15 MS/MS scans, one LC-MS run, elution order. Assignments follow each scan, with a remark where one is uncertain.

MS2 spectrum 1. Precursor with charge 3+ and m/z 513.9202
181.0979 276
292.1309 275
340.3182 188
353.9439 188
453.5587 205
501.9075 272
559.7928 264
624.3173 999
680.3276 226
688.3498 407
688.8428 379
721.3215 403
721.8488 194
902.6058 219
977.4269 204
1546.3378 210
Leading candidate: YQEQHRPSGPPSR selected as M+1 - fairly high, 90%
PTMs: none | Monoisotopic mass: 1537.7386 Da | Cleavages seen: 3 of 12 | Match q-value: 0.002 | Neutral mass: 1538.739 Da (M+1 peak) | Residues whose order the peaks leave open: Q4-R13
Interpreted peaks: {"b2": 292.1309, "y10++": 559.7928, "y11++": 624.3173, "y7-NH3": 680.3276, "y12++": 688.3498}

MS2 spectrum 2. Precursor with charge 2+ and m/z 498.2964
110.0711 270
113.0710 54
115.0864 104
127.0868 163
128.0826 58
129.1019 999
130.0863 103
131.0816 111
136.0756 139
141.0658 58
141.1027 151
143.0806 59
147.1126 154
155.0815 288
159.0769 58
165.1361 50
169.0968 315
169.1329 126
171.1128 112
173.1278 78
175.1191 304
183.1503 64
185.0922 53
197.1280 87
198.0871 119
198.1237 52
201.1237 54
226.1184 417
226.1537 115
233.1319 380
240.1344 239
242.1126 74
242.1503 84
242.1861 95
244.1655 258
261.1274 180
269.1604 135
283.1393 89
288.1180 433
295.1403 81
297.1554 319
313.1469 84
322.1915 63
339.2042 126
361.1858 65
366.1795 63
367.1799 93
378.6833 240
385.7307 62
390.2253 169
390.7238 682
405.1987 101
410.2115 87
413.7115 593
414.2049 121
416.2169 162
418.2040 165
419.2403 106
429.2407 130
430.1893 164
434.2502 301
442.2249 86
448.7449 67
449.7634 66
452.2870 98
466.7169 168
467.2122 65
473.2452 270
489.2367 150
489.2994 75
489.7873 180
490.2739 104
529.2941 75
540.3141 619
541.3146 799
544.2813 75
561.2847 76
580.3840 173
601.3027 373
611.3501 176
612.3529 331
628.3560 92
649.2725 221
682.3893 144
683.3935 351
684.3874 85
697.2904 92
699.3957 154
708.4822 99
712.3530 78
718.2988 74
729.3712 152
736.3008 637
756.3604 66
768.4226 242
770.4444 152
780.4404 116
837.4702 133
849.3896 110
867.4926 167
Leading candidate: KPAAVLKPGD - fairly high, 90%
PTMs: none | Monoisotopic mass: 994.5811 Da | Cleavages seen: 7 of 9 | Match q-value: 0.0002 | Neutral mass: 994.578 Da | Residues whose order the peaks leave open: P8-D10
Interpreted peaks: {"b2": 226.1537, "y3": 288.1180, "y8++": 385.7307, "y4": 416.2169, "y9++": 434.2502, "precursor-H2O++": 489.2994, "precursor-NH3++": 489.7873, "y5": 529.2941, "b6": 580.3840, "y6-NH3": 611.3501, "y6": 628.3560, "y7-NH3": 682.3893, "y7": 699.3957, "b7": 708.4822, "y8": 770.4444, "y9": 867.4926}

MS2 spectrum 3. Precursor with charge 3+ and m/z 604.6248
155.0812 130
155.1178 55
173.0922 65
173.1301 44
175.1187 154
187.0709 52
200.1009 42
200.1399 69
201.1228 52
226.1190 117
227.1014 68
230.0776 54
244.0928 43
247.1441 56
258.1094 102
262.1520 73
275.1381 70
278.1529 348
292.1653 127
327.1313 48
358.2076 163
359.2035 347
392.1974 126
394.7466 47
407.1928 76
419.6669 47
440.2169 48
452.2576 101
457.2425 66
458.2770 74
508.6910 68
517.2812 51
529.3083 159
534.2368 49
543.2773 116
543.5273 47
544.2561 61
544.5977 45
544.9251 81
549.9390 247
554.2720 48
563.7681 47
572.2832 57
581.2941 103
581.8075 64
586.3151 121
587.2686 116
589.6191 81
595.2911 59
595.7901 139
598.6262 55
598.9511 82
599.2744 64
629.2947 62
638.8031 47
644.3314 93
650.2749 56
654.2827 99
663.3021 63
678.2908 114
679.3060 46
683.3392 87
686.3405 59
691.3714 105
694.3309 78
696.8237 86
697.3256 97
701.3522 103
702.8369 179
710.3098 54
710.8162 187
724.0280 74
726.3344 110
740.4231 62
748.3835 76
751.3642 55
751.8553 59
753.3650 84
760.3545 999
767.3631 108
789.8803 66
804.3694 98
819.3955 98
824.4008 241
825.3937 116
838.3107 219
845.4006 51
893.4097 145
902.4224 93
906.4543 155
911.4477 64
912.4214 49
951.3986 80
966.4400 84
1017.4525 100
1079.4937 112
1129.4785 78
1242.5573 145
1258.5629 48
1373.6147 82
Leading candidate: YKDQDEEDRQLIMK selected as M+1 - high, 99%
PTMs: none | Monoisotopic mass: 1809.8567 Da | Cleavages seen: 10 of 13 | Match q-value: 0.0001 | Protein: Ribosome quality control complex subunit NEMF (LOC100771080, A0A8C2MHG6) | Neutral mass: 1810.853 Da (M+1 peak) | Residues whose order the peaks leave open: R9-Q10, M13-K14
Interpreted peaks: {"b2-NH3": 275.1381, "y2": 278.1529, "b2": 292.1653, "y6++": 394.7466, "b3": 407.1928, "y7++": 452.2576, "y13+++": 549.9390, "y9++": 581.2941, "precursor-NH3+++": 598.6262, "y10++": 638.8031, "b5": 650.2749, "b10++": 654.2827, "y11-NH3++": 694.3309, "y11++": 702.8369, "b11++": 710.8162, "y12-NH3++": 751.8553, "y12++": 760.3545, "b12++": 767.3631, "y13++": 824.4008}

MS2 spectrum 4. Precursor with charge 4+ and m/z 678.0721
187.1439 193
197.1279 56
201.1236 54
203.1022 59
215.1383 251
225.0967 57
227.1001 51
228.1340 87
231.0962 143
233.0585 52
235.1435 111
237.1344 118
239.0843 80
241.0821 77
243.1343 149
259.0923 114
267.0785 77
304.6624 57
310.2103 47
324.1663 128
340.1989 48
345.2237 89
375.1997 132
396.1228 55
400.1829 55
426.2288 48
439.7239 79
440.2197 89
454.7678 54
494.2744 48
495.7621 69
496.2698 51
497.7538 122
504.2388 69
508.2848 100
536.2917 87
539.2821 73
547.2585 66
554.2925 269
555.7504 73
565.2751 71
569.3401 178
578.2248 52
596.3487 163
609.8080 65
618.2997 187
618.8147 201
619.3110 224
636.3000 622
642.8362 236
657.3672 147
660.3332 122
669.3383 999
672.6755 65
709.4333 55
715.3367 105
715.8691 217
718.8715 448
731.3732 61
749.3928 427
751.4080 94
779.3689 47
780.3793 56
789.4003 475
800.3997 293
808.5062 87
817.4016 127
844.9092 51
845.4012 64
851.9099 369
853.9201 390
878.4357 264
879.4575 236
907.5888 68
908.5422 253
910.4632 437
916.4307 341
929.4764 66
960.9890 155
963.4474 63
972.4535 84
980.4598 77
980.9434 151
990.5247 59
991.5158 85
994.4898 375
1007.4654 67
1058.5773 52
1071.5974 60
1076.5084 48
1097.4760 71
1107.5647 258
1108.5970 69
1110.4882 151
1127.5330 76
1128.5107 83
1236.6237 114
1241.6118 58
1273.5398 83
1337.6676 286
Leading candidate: VHSPSGALEECYVTEIDQDKYAVR - high, 99%
PTMs: none | Monoisotopic mass: 2708.2752 Da | Cleavages seen: 17 of 23 | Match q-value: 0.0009 | Neutral mass: 2708.259 Da | Residues whose order the peaks leave open: V1-H2, P4-G6, D19-K20, A22-R24
Interpreted peaks: {"VT internal": 201.1236, "TE-CO internal": 203.1022, "LE-CO internal": 215.1383, "HS internal": 225.0967, "TE internal": 231.0962, "EC internal": 233.0585, "b2": 237.1344, "CY-CO internal": 239.0843, "EE-H2O internal": 241.0821, "LE internal": 243.1343, "EE internal": 259.0923, "CY internal": 267.0785, "b3": 324.1663, "y3": 345.2237, "b8++": 375.1997, "ECY internal": 396.1228, "b9++": 439.7239, "y8++": 497.7538, "b10++": 504.2388, "y4": 508.2848, "b6-H2O": 547.2585, "y9++": 554.2925, "b11++": 555.7504, "b6": 565.2751, "y10-H2O++": 609.8080, "b7-H2O": 618.2997, "y10++": 618.8147, "y10++ isotope": 619.3110, "b7": 636.3000, "y11-H2O++": 660.3332, "y11++": 669.3383, "y12++": 718.8715, "b8-H2O": 731.3732, "b8": 749.3928, "y6": 751.4080, "y13++": 800.3997, "y14++": 851.9099, "b9": 878.4357, "y7": 879.4575, "y15++": 916.4307, "y16-NH3++": 972.4535, "y16++": 980.9434, "y8": 994.4898, "b10": 1007.4654, "y9": 1107.5647, "b11": 1110.4882, "y10": 1236.6237, "b12": 1273.5398, "y11": 1337.6676}

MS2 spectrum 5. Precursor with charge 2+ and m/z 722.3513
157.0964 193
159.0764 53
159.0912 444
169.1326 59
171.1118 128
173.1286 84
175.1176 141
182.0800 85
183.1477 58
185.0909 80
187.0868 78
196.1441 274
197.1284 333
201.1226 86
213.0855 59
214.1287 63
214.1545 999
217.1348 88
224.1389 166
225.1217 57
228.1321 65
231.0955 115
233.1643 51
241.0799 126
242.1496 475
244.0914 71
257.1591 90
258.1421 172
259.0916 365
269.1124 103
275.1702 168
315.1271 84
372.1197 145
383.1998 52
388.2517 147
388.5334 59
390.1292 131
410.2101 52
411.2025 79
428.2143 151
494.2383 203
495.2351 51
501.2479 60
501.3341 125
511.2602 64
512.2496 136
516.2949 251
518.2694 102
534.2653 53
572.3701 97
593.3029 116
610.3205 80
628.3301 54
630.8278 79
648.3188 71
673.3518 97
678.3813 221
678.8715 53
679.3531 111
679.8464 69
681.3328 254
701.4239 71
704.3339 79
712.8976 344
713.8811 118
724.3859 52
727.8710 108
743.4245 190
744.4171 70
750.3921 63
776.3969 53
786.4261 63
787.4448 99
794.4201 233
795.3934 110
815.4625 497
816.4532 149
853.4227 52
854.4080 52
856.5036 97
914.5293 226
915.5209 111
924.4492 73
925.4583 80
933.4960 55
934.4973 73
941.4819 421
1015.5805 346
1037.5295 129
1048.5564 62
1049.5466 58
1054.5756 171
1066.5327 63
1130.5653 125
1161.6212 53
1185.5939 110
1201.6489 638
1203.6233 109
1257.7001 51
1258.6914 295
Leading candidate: EEMLFIYSHFK - high, 99%
PTMs: none | Monoisotopic mass: 1442.6904 Da | Cleavages seen: 6 of 10 | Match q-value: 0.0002 | Neutral mass: 1442.688 Da | Residues whose order the peaks leave open: S8-K11
Interpreted peaks: {"a2": 231.0955, "b2-H2O": 241.0799, "b2": 259.0916, "b3-H2O": 372.1197, "b3": 390.1292, "y4-NH3": 501.2479, "y4": 518.2694, "y9++": 593.3029, "y5": 681.3328, "y6-H2O": 776.3969, "y6": 794.4201, "y7-NH3": 924.4492, "y7-NH3 isotope": 925.4583, "y7": 941.4819, "y8-NH3": 1037.5295, "y8": 1054.5756, "y9": 1185.5939}

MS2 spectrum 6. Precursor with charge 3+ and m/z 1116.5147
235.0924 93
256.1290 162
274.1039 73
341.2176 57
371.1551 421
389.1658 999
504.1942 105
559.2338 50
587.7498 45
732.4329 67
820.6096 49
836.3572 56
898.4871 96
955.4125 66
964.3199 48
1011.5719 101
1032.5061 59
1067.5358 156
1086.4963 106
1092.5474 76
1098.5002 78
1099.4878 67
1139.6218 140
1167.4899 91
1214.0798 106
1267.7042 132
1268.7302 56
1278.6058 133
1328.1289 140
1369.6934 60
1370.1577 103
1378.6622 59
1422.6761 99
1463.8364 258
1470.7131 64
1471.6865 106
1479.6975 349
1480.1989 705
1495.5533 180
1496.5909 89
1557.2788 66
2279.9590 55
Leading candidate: VIQATTHFLQKPVPGFEEC(+57.02)EDEVTSDPGTD selected as M+1 - fairly high, 90%
PTMs: carbamidomethylation on C19 | Monoisotopic mass: 3345.5347 Da | Cleavages seen: 13 of 29 | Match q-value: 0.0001 | Neutral mass: 3346.522 Da (M+1 peak) | Residues whose order the peaks leave open: V1-Q3, A4-F8, P12-V13, P14-D21, P27-G28, T29-D30
Interpreted peaks: {"y2": 235.0924, "PGT internal": 256.1290, "y3-H2O": 274.1039, "b3": 341.2176, "y4-H2O": 371.1551, "y4": 389.1658, "y5": 504.1942, "b8": 898.4871, "b9": 1011.5719, "b10": 1139.6218, "b21++": 1214.0798, "b11": 1267.7042, "b22++": 1278.6058, "b23++": 1328.1289, "b24-NH3++": 1370.1577, "b24++": 1378.6622, "b13": 1463.8364, "b26++": 1479.6975, "b26++ isotope": 1480.1989}

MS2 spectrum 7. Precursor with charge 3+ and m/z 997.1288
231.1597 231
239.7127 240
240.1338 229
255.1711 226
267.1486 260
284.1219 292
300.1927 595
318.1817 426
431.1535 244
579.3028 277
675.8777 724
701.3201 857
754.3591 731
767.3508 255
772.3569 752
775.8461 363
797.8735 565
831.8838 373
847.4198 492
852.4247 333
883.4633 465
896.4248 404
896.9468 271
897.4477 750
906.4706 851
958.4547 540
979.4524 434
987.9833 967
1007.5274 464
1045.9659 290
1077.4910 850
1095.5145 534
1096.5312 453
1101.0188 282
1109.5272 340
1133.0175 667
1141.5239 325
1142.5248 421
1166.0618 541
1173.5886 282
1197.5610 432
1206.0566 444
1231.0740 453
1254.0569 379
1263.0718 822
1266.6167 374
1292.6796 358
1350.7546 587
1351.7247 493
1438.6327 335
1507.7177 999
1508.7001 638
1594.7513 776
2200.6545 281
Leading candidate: IGFFNQ(+0.98)QYAEQLHM(+15.99)EETPTEYLQR - low, 55%; else IGFFNQQYAEQLHM(+15.99)EETPTEYLQR selected as M+1 - very low, 20%; else IGFFN(+0.98)QQYAEQLHM(+15.99)EETPTEYLQR - very low, 5%
Neutral mass: 2988.365 Da
Interpreted peaks for the leading candidate: {"b3": 318.1817, "b5": 579.3028, "y13++": 831.8838, "y7": 906.4706, "y8": 1007.5274, "y17++": 1077.4910, "y18-NH3++": 1133.0175, "b19++": 1141.5239, "y19++": 1206.0566, "y20-CH4SO++": 1231.0740, "y20-H2O++": 1254.0569, "y20++": 1263.0718, "y23++": 1438.6327}

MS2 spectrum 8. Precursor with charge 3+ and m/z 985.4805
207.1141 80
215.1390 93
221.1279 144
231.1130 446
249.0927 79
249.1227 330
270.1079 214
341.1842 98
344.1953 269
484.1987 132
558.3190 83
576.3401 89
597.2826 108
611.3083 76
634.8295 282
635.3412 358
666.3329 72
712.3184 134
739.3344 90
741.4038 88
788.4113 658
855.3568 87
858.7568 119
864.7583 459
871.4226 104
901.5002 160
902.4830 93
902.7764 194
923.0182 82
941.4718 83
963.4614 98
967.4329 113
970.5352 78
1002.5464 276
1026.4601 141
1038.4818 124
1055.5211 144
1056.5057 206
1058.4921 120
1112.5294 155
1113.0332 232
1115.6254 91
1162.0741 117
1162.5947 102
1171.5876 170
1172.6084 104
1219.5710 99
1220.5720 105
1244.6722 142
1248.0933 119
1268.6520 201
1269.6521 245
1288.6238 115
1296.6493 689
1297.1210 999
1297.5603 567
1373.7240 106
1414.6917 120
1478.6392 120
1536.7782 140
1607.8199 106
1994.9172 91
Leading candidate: FTLPGDVDIDC(+57.02)IAYEELTLPDKETAK selected as M+1 - high, 99%
PTMs: carbamidomethylation on C11 | Monoisotopic mass: 2952.4314 Da | Cleavages seen: 14 of 25 | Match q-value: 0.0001 | Protein: Neuroblastoma-amplified sequence isoform X1 (Nbas, A0A9J7G9A5) | Neutral mass: 2953.420 Da (M+1 peak) | Residues whose order the peaks leave open: F1-T2, L3-P4, D8-I12, P20-D21, K22-K26
Interpreted peaks: {"a2": 221.1279, "b2-H2O": 231.1130, "b2": 249.1227, "PGD internal": 270.1079, "PDK internal": 341.1842, "b3-H2O": 344.1953, "y10++": 558.3190, "y5": 576.3401, "y7": 788.4113, "y8": 901.5002, "y9": 1002.5464, "y19++": 1112.5294, "y19++ isotope": 1113.0332, "y10": 1115.6254, "y20++": 1162.0741, "y21++": 1219.5710, "y11": 1244.6722, "y22++": 1248.0933, "y12": 1373.7240, "y13": 1536.7782, "y14": 1607.8199}

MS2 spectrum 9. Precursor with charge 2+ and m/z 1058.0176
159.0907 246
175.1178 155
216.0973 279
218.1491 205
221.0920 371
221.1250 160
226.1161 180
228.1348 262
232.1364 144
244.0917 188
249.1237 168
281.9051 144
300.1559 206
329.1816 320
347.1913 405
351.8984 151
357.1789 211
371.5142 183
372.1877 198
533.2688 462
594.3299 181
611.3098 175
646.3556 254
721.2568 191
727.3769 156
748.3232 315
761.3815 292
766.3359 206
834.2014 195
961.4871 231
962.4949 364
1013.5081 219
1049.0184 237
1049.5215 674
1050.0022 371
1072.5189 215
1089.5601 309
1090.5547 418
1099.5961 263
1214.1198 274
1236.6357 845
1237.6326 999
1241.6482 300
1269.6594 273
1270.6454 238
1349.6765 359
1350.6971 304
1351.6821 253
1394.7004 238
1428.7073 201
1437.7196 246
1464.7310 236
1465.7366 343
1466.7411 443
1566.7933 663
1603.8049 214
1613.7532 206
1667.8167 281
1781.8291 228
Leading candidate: YGIN(+0.98)TTDIFQTVDLWEAK - very low, 35%; else YGINTTDIFQ(+0.98)TVDLWEAK - very low, 15%
The peaks do not settle the modification site.
Neutral mass: 2114.021 Da
Interpreted peaks for the leading candidate: {"imm. W": 159.0907, "y2": 218.1491, "b2": 221.0920, "y3-H2O": 329.1816, "y3": 347.1913, "y4": 533.2688, "y5": 646.3556, "b7-H2O": 748.3232, "y6": 761.3815, "b7": 766.3359, "y8": 961.4871, "precursor-H2O++": 1049.0184, "y9-NH3": 1072.5189, "y9": 1089.5601, "y9 isotope": 1090.5547, "y10": 1236.6357, "y10 isotope": 1237.6326, "y12": 1464.7310, "y12 isotope": 1465.7366, "y12 2nd isotope": 1466.7411, "y15": 1781.8291}

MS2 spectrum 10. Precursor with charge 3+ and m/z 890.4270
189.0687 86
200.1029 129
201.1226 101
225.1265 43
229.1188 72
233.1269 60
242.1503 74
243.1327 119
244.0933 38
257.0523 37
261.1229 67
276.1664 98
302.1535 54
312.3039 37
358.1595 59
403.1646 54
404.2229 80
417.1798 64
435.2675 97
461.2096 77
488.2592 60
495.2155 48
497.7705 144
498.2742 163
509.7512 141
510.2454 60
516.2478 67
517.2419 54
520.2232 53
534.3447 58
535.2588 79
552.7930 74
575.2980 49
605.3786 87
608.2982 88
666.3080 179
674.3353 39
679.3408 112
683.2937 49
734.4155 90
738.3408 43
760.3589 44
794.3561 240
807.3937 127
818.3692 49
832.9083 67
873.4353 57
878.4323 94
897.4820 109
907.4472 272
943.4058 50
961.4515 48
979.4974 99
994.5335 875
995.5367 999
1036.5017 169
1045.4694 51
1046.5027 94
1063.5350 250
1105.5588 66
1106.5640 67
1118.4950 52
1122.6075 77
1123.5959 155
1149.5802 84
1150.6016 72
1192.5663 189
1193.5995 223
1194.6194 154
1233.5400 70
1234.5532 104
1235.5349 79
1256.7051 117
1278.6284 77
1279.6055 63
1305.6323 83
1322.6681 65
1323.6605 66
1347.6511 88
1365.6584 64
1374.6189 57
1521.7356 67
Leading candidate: GMLDVGDESLTDLEAQ(+0.98)PYEAVFLR - fairly high, 90%; else GMLDVGDESLTDLEAQPYEAVFLR selected as M+1 - very low, 10%
The extra dalton could be deamidation or an isotope peak.
PTMs: deamidation on Q16 | Monoisotopic mass: 2668.2578 Da | Cleavages seen: 15 of 23 | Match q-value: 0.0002 | Neutral mass: 2668.259 Da | Residues whose order the peaks leave open: G1-M2, G6-T11, F22-R24
Interpreted peaks for the leading candidate: {"b2": 189.0687, "b3": 302.1535, "DLE internal": 358.1595, "b4": 417.1798, "y3": 435.2675, "y8++": 497.7705, "y8++ isotope": 498.2742, "b5": 516.2478, "y4": 534.3447, "y5": 605.3786, "y6": 734.4155, "y7": 897.4820, "y8": 994.5335, "y8 isotope": 995.5367, "y9-H2O": 1105.5588, "y9-NH3": 1106.5640, "b11": 1118.4950, "y9": 1123.5959, "y10": 1194.6194, "b12": 1233.5400, "b12 isotope": 1234.5532, "y11-H2O": 1305.6323, "y11": 1323.6605}

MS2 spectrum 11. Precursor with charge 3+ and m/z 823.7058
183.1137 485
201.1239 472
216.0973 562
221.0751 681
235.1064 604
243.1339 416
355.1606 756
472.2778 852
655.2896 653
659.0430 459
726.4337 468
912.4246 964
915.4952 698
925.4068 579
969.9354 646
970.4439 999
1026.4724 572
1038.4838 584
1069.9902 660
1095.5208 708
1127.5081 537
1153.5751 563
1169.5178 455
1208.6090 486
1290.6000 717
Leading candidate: NTDSLDWALYDHLMDFLEDR - fairly high, 90%
PTMs: none | Monoisotopic mass: 2468.0954 Da | Cleavages seen: 7 of 19 | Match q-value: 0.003 | Neutral mass: 2468.096 Da | Residues whose order the peaks leave open: N1-T2, W7-H12, M14-R20
Interpreted peaks: {"SL-H2O internal": 183.1137, "SL internal": 201.1239, "b2": 216.0973, "LE internal": 243.1339, "y14++": 912.4246, "y7": 925.4068, "y15++": 969.9354, "y15++ isotope": 970.4439, "y16++": 1026.4724, "y8": 1038.4838, "y17++": 1069.9902, "y18++": 1127.5081, "y19-NH3++": 1169.5178}

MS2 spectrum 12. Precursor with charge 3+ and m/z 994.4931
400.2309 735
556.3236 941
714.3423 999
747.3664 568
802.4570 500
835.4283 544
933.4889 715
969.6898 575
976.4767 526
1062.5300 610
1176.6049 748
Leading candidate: ATAGEANVPFITVN(+0.98)GSEFLEMFVGVGPAR - low, 55%
Neutral mass: 2980.457 Da
Interpreted peaks: {"y4": 400.2309, "y6": 556.3236, "b8": 714.3423, "y8": 802.4570, "y9": 933.4889, "y10": 1062.5300}

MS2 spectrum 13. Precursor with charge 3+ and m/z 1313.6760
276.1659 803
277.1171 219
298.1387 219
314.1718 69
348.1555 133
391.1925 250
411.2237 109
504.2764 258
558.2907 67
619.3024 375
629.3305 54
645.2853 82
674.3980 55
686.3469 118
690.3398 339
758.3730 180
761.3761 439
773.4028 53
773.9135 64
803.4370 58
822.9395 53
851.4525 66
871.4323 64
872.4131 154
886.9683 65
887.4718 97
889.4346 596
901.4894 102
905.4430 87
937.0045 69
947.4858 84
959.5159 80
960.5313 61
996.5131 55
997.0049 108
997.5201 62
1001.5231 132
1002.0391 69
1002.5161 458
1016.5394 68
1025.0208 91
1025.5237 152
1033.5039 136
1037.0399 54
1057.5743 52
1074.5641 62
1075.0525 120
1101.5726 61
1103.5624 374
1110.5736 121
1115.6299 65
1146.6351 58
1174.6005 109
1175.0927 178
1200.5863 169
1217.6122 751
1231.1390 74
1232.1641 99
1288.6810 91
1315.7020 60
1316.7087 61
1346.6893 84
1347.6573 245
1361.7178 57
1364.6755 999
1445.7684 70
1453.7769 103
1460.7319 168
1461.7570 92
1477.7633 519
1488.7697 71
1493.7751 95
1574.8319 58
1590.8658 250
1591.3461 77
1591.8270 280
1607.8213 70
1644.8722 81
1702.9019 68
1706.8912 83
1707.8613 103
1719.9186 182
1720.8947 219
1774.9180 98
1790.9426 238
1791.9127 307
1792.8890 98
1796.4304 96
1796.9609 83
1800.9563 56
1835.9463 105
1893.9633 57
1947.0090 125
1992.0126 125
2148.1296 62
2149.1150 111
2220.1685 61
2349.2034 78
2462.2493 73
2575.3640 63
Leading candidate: FEAPEALFQPHLIS(+27.99)VEGVGVAELLFNTIQAADIDTR - medium, 80%; else FEAPEALFQPHLINVEGVGVAELLFNTIQAADIDTR selected as M+1 - very low, 5%
Different peptides fit this precursor.
Neutral mass: 3938.006 Da
Interpreted peaks for the leading candidate: {"y2": 276.1659, "b2": 277.1171, "EAP internal": 298.1387, "EAL internal": 314.1718, "b3": 348.1555, "y3": 391.1925, "PEAL internal": 411.2237, "y4": 504.2764, "PEALF internal": 558.2907, "y5": 619.3024, "b6": 645.2853, "PEALFQ internal": 686.3469, "y6": 690.3398, "b7": 758.3730, "y7": 761.3761, "y15-H2O++": 851.4525, "y8-H2O": 871.4323, "y8-NH3": 872.4131, "y16-H2O++": 886.9683, "y16-NH3++": 887.4718, "y8": 889.4346, "b8": 905.4430, "y17-NH3++": 937.0045, "b17++": 947.4858, "b18++": 997.0049, "y9": 1002.5161, "b19++": 1025.5237, "b9": 1033.5039, "b20++": 1075.0525, "b21-H2O++": 1101.5726, "y10": 1103.5624, "b21++": 1110.5736, "b22++": 1175.0927, "y11-NH3": 1200.5863, "y11": 1217.6122, "y12-H2O": 1346.6893, "y12-NH3": 1347.6573, "b25++": 1361.7178, "y12": 1364.6755, "y27++": 1453.7769, "y13-NH3": 1460.7319, "y13": 1477.7633, "b13": 1493.7751, "y14": 1590.8658, "y29++": 1591.3461, "b15": 1707.8613, "y15": 1719.9186, "b33++": 1774.9180, "y16": 1790.9426, "y33++": 1796.4304, "b17": 1893.9633, "y18": 1947.0090, "b20": 2149.1150, "b21": 2220.1685, "b22": 2349.2034, "b23": 2462.2493, "b24": 2575.3640}

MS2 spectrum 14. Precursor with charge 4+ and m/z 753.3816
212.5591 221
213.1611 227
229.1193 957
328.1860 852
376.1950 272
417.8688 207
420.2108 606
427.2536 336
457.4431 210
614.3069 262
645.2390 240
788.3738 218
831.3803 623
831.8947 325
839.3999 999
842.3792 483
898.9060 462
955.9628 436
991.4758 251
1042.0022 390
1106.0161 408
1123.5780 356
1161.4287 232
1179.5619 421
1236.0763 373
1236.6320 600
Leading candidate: DLVVLLFETALLSSGFSLEDPQTHSNR and a sodium ion in place of a proton (+21.982 Da), position not fixed by the fragments - low, 40%
Neutral mass: 3009.497 Da
Interpreted peaks: {"LV internal": 213.1611, "b2": 229.1193, "b3": 328.1860, "y3": 376.1950, "y7++": 420.2108, "b4": 427.2536, "y5": 614.3069, "y7": 839.3999, "y15++": 842.3792, "y16++": 898.9060, "y20++": 1106.0161, "y21++": 1179.5619, "y22++": 1236.0763}

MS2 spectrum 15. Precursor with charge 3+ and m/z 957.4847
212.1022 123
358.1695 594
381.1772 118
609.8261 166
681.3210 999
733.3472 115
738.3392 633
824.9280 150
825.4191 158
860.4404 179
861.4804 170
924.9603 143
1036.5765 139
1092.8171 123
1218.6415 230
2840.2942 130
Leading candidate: AAHGVLLQALDEMLADAEAVLGPPEPNQ selected as M+1 - fairly high, 90%
PTMs: none | Monoisotopic mass: 2868.4328 Da | Cleavages seen: 8 of 27 | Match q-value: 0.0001 | Neutral mass: 2869.432 Da (M+1 peak) | Residues whose order the peaks leave open: A1-A9, L10-E12, M13-D16, A19-L21, P23-E25, P26-Q28
Interpreted peaks: {"PN internal": 212.1022, "y3": 358.1695, "GPPE internal": 381.1772, "b12++": 609.8261, "y6": 681.3210, "y7": 738.3392, "b16++": 824.9280, "b17++": 860.4404, "b9": 861.4804, "b18++": 924.9603, "b12": 1218.6415}

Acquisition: The sample was prepared from Cricetulus griseus. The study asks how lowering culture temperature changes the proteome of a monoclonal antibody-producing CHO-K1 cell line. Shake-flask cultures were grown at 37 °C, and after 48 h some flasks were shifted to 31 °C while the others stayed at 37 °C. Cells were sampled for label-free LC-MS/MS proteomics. Sample conditions: strain: CHO-K1 (monoclonal antibody producing); material: cells; medium: SFM-II; treatment: 37 °C (no shift). Cleaved with trypsin. Recorded with HCD fragmentation (instrument: Orbitrap Eclipse).